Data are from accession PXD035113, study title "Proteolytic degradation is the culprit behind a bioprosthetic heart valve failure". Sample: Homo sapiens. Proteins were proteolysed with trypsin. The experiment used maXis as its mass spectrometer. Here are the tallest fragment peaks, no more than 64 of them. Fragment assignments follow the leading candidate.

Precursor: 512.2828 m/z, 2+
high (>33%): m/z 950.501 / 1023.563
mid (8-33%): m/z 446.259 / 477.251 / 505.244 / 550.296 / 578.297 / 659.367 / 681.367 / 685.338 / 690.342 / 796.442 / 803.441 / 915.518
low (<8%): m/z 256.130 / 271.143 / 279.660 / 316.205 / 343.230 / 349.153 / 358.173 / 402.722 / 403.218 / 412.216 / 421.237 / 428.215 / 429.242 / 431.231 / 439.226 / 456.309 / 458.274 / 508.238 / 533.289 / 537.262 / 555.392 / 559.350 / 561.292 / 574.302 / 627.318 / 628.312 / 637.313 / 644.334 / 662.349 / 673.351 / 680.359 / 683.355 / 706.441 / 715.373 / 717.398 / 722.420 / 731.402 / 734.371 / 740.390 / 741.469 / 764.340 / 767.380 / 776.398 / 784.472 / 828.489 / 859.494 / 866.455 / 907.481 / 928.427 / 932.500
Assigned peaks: no assignments
Proposed peptides: no reliable match